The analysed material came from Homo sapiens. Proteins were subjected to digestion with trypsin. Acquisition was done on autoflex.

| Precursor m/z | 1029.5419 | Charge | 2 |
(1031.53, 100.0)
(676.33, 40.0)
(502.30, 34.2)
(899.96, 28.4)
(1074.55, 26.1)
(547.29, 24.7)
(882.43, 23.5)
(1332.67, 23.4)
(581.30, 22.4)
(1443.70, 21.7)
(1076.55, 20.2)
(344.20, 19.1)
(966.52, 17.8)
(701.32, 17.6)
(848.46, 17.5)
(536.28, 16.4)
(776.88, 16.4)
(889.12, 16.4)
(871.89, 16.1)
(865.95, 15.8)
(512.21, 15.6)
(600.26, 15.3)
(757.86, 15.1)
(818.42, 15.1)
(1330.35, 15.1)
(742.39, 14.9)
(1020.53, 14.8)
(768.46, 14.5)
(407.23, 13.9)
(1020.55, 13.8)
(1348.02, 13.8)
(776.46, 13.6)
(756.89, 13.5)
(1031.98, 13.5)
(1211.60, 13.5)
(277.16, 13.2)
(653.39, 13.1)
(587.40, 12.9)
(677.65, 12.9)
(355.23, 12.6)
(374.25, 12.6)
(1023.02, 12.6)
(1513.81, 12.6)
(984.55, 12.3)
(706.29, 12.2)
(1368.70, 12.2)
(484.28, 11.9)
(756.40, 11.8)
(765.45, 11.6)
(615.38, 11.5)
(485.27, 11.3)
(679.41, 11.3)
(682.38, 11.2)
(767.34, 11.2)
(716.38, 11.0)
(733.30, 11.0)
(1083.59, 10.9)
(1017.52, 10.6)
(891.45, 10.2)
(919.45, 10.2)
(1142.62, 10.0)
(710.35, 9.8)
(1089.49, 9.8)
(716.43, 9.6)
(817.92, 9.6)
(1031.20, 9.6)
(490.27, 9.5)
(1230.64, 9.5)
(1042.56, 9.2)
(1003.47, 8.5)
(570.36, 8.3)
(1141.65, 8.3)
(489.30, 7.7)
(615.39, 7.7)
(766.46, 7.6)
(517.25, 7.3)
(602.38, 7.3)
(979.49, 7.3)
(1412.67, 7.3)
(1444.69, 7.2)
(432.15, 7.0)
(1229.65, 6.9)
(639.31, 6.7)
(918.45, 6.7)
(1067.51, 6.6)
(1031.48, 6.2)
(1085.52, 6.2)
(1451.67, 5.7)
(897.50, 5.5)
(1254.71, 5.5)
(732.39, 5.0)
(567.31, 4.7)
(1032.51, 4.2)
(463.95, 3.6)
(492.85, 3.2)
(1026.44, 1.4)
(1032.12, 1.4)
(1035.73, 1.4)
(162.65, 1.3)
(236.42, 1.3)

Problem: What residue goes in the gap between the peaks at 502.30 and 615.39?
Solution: gap=113.09; residue=leucine or isoleucine (L/I); residue mass=113.08

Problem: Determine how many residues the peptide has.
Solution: 17 residues.

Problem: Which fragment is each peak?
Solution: y4 = 547.29; y5 +E = 676.33; y7 +LE = 918.45; y8 +V = 1017.52; y9 +G = 1074.55; y10 +H = 1211.60; y12 +MT = 1443.70; b4 = 502.30; b5 +L = 615.39; b8 +MTH = 984.55; b13++ = 756.40; b8-H2O = 966.52; prec-H2O++ = 1020.53; b13++ iso1 = 756.89

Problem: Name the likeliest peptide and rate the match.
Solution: FLQLLMTHGVLEEWDVK
Confidence in the match: 0.99
Alternatives: -

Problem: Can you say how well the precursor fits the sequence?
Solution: The m/z should be 1029.5401 in theory, so the error is +1.8 ppm.